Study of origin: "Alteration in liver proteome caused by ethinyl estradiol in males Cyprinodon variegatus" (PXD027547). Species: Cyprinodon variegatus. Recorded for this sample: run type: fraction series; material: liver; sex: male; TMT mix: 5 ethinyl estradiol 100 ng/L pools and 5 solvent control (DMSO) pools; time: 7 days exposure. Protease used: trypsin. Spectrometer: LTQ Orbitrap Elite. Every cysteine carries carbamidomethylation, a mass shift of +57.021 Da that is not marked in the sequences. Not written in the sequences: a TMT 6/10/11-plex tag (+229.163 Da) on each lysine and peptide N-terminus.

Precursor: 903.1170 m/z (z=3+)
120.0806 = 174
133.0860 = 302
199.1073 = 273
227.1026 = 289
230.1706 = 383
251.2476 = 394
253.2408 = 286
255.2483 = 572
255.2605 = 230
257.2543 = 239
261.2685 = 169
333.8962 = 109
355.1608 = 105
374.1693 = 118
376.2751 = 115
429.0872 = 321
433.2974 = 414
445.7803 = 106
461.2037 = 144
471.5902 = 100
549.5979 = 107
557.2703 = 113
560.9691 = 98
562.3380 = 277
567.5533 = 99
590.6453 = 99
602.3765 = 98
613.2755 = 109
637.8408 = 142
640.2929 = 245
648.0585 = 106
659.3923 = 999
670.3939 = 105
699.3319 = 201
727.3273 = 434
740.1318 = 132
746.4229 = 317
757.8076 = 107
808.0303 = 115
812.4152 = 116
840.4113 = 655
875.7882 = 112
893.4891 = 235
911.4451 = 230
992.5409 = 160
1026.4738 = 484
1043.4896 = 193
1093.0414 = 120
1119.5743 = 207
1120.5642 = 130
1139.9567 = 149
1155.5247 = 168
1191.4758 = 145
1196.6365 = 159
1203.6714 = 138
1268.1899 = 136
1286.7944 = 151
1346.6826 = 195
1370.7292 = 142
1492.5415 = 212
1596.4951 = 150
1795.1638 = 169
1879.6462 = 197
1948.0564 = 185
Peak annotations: 659.3923: y4, 840.4113: b5, 1026.4738: b7, 727.3273: b4, 433.2974: y2, 230.1706: intact tag, 746.4229: y5, 562.3380: y3, 640.2929: b3, 893.4891: y6, 911.4451: b6, 1119.5743: y8, 699.3319: a4, 120.0806: immonium F, 461.2037: internal FSPE, 374.1693: internal PEF, 812.4152: a5, 376.2751: y1
Potential peptides:
1. SCYSLADQLSFSPEFSPEGK, 0.99
Modified residues: only the fixed ones; Molecular formula: C115[13C]8H185N25[15N]2O39S; Share of listed intensity explained: 42%; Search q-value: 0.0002; Source protein: Amylo-alpha-1, 6-glucosidase, 4-alpha-glucanotransferase a (A0A3Q2DR60); Organism: Cyprinodon variegatus; Observed mass: 2706.329 Da; Stretches of unproven order: S1-Y3, Q8-S12, P13-E14